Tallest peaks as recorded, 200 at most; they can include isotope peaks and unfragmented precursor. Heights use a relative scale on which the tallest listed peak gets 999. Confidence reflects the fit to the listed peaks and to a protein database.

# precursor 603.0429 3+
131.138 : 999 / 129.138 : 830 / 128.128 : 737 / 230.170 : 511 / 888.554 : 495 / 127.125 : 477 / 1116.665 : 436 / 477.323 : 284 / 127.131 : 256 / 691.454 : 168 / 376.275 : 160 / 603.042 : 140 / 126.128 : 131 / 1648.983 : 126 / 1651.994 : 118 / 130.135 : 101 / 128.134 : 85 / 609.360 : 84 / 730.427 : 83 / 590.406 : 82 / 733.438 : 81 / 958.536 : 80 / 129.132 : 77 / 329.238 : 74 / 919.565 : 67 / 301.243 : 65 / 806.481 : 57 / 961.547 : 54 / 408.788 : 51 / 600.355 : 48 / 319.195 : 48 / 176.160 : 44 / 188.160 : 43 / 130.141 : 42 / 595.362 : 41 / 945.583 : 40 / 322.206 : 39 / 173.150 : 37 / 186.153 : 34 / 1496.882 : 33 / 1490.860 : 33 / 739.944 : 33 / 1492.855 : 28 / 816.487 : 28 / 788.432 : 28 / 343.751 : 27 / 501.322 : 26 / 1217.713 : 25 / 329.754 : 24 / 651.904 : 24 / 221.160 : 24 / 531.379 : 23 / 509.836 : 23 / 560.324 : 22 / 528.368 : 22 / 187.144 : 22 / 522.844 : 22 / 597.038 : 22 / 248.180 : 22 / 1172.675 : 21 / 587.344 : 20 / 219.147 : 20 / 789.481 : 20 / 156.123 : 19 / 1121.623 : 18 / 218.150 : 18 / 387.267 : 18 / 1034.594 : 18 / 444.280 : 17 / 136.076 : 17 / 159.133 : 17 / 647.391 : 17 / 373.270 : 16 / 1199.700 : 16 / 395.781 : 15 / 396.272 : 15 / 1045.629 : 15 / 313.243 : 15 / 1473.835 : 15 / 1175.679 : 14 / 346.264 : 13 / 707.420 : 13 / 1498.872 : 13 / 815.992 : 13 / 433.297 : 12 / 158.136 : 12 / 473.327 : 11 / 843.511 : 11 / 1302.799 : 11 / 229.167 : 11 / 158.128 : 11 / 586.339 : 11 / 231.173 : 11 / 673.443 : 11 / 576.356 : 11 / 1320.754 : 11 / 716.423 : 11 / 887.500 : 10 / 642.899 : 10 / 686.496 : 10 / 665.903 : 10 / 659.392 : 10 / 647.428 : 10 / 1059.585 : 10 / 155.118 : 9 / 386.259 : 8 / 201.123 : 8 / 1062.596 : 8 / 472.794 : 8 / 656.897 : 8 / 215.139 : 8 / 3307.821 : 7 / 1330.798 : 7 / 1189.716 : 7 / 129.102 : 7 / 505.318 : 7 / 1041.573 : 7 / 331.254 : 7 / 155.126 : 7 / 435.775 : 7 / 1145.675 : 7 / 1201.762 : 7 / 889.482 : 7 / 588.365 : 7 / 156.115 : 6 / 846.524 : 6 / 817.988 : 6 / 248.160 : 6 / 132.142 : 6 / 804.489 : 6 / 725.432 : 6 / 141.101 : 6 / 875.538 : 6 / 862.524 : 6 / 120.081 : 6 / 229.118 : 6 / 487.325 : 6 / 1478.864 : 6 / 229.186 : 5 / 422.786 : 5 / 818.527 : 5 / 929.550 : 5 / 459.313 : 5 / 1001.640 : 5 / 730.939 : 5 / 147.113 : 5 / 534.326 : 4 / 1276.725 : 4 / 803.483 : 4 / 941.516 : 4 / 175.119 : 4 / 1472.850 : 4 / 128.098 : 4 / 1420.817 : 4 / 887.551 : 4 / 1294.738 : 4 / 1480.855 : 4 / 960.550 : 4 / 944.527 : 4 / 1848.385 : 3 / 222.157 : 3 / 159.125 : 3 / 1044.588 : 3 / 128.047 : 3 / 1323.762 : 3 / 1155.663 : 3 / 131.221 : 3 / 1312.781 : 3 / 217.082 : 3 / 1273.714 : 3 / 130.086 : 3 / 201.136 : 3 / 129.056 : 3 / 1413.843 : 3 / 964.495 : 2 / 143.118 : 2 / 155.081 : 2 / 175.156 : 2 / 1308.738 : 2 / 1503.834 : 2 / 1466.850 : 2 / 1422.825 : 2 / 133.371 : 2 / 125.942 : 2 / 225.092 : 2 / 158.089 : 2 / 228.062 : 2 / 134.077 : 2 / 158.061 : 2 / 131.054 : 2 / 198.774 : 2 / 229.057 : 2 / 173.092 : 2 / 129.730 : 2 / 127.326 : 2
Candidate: unidentified
Precursor neutral mass: 1806.107 Da

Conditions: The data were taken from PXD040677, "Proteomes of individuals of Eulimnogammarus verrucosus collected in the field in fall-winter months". The sample: organism: Eulimnogammarus verrucosus; material: whole body; setting: lake littoral, field collected. enzyme=trypsin. Tandem mass spectra were obtained on Q Exactive HF. Peaks come from MaxQuant's processed lists, in which most multiply charged fragments are given as 1+.